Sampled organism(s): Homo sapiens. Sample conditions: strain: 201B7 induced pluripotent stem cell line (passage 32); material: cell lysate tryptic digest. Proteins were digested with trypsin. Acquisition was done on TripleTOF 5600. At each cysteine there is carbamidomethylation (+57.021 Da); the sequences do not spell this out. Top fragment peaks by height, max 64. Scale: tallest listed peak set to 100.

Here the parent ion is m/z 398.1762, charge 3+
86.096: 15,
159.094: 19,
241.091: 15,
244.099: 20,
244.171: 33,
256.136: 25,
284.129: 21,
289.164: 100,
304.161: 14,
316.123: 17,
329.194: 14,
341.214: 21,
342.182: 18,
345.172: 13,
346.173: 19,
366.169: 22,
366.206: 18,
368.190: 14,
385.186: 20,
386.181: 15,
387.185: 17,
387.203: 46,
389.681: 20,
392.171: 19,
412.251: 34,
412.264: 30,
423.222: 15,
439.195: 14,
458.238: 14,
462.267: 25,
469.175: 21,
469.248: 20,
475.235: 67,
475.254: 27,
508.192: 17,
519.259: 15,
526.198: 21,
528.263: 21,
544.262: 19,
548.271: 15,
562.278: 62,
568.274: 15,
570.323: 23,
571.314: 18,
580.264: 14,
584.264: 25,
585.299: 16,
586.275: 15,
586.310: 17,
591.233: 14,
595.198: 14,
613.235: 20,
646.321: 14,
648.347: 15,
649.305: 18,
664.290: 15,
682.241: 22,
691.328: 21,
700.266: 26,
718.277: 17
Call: SGGGGGGGGSSWGGR - 0.90
Mods: none
Molecular formula: C46H69N19O19
Calculated monoisotopic mass: 1191.5017 Da
Precursor error: +4.2 ppm
Intensity explained: 34%
Bonds covered: 5 of 14
Source protein: Heterogeneous nuclear ribonucleoprotein A0 (HNRNPA0, Q13151)
Location: 270-284
Measured neutral mass: 1191.507 Da
Residues the ladder does not order: S1-G5, G13-R15
Fragment assignments:
| m/z | ion |
|---|---|
| 289.16 | y3 |
| 475.24 | y4 |
| 562.28 | y5 |
| 649.31 | y6 |
| 439.20 | y10++ |
| 316.12 | b5 |
| 718.28 | b11 |
| 544.26 | y5-H2O |
| 241.09 | b4-H2O |
| 469.18 | b8-H2O |
| 526.20 | b9-H2O |
| 613.24 | b10-H2O |
| 700.27 | b11-H2O |
| 392.17 | precursor-H2O+++ |
| 159.09 | immonium W |